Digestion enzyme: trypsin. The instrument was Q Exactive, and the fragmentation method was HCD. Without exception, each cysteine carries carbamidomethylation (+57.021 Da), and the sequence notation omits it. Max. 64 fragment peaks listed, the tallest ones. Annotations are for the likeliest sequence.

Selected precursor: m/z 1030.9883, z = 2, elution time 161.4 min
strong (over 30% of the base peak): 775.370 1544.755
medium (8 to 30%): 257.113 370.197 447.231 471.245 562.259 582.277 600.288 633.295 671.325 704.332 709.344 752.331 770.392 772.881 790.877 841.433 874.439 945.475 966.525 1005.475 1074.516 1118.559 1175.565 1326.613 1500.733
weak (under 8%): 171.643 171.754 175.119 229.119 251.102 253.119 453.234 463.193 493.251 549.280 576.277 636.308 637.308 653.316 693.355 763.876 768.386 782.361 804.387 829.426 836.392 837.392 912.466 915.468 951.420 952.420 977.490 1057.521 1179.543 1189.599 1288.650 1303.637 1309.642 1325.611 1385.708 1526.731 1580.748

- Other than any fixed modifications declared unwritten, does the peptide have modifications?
  None to report.

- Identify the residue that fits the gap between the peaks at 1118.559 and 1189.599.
  They sit 71.040 apart, and that matches alanine (A) (residue mass 71.037).

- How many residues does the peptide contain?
  20 amino acid residues.

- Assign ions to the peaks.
  253.119 y(2), 493.251 b(5), 637.308 b(7), 709.344 b(15)^2, 752.331 b(8), 782.361 b(16)-NH3^2, 790.877 b(16)^2, 1005.475 b(11), 1118.559 b(12), 1189.599 b(13), 1303.637 b(14), 1309.642 y(12), 1580.748 b(16)

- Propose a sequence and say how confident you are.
  - ANHGISGDPGVIANNYIDYA [secure, 99%]

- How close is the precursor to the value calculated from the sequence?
  From the calculated m/z, 1030.9872, an error of +1.0 ppm follows.